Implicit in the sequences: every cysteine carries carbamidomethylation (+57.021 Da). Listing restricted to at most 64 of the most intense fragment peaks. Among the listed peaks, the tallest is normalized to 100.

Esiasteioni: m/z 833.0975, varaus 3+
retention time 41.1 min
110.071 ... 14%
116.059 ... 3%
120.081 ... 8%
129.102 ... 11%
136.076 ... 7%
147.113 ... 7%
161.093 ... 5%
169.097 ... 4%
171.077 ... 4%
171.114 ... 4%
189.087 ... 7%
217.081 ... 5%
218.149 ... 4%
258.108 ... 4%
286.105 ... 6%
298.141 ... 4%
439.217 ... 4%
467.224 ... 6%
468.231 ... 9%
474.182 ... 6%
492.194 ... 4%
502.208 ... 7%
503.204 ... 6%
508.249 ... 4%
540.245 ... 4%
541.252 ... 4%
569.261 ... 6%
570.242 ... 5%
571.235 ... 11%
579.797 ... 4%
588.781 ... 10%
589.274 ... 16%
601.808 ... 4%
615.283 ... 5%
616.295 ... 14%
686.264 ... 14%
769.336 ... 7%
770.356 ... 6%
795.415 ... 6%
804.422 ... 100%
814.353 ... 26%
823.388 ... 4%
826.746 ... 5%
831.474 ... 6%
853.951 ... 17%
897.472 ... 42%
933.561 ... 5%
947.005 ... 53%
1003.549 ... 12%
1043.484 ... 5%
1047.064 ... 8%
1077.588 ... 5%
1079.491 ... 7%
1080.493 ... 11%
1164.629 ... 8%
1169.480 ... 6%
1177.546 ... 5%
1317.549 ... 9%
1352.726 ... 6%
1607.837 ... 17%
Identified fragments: 147.113 = y1, 218.149 = y2, 933.561 = y8, 1077.588 = y10, 1164.629 = y11, 1352.726 = y13, 1607.837 = y16, 804.422 = y16 2+, 853.951 = y17 2+, 897.472 = y18 2+, 947.005 = y19 2+, 1003.549 = y20 2+, 1047.064 = y21 2+, 189.087 = b2, 492.194 = b5, 129.102 = y1-H2O, 795.415 = y16-H2O 2+, 171.077 = b2-H2O, 258.108 = b3-H2O, 474.182 = b5-H2O, 161.093 = a2, 169.097 = PA internal, 217.081 = SE internal, 136.076 = imm Y
Rank 1: TSSESIVSVPASSTSGSPSRVIYAK
How sure: near certain, 99%
Lower-ranked matches: n/a
PTMs: none | Formula: C106H177N29O40 | Theoretical neutral mass: 2496.2708 Da | Matched intensity: 56% | Cleavages seen: 13 of 24 | Stretches of unproven order: T1-S2, S3-E4, P10-S12, S13-T14, G16-S17, P18-Y23

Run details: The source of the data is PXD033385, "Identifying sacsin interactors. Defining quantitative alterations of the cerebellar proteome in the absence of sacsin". Species in the dataset: Homo sapiens and Mus musculus. Mouse cerebellum lysed in 8 M urea, in-solution trypsin digestion, label-free nLC-ESI-MS/MS on Orbitrap Exploris 480; sacsin immunoprecipitation eluates from differentiated SH-SY5Y cells analysed on Q Exactive HF. Conditions of this sample: strain: C57BL/6; material: cerebellum; genotype: wild type; extract: whole tissue lysate (8 M urea); method: Orbitrap Exploris 480. The peptides come from proteins digested with trypsin. Acquired with HCD fragmentation.